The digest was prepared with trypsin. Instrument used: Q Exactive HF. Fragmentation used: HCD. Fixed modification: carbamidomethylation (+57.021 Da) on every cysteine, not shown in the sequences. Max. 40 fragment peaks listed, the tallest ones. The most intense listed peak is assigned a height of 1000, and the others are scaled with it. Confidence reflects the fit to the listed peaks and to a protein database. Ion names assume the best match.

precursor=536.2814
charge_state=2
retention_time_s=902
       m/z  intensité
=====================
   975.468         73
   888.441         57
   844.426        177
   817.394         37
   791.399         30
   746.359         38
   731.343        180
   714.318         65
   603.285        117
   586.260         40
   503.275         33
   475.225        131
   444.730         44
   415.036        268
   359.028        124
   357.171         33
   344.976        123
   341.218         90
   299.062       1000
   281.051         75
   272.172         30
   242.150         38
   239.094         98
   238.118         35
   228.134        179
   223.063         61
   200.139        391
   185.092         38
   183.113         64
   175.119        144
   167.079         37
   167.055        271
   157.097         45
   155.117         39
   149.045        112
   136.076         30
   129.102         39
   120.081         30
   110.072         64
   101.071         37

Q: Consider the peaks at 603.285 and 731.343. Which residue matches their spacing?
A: Gap of 128.058 observed, consistent with residue mass 128.059 for glutamine (Q).

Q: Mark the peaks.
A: 175.119: y1; 475.225: y5; 238.118: y5^2; 603.285: y6; 731.343: y7; 844.426: y8; 228.134: b2; 341.218: b3; 586.260: y6-NH3; 714.318: y7-NH3; 357.171: y7-H2O^2; 200.139: a2; 101.071: imm(Q)

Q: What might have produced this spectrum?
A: NLLQQGGADR
Reliability: 99%

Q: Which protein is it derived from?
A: AAA+ ATPase domain-containing protein (CHLRE_17g747247v5, A0A2K3CS49), residues 1314 to 1323.